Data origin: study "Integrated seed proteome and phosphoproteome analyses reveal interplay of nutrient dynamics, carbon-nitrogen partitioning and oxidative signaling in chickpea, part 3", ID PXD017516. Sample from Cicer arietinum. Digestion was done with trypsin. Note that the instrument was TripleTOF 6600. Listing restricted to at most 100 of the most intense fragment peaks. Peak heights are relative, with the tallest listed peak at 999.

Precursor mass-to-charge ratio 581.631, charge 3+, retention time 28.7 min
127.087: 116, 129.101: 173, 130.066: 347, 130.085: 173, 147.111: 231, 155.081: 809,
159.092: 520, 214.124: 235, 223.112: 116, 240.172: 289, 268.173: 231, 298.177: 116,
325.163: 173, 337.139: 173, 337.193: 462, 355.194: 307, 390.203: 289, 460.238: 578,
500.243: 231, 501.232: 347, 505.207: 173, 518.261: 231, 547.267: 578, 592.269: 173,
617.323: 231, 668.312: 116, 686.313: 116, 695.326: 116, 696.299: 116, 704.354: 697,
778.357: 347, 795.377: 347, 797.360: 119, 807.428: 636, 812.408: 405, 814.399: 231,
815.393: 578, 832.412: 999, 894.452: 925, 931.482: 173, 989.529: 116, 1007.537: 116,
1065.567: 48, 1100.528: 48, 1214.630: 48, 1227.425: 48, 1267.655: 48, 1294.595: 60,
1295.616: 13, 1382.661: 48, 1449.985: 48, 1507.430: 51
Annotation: 147.11: y1, 390.20: y3, 518.26: y4, 617.32: y5, 704.35: y6, 832.41: y7, 931.48: y8, 812.41: b7, 129.10: y1-H2O, 130.09: y1-NH3, 130.07: y2-NH3^2+, 500.24: y4-H2O, 501.23: y4-NH3, 814.40: y7-H2O, 815.39: y7-NH3, 1100.53: y9-NH3, 795.38: b7-NH3, 894.45: b8-NH3, 159.09: W immonium
Proposed sequence: VNINANWVQSVQNEK
Estimated confidence: 99%
Competing matches: none found
Modifications: none; Formula: C75H119N23O25; Calculated monoisotopic mass: 1741.8747 Da; Backbone bonds with an ion: 7 of 14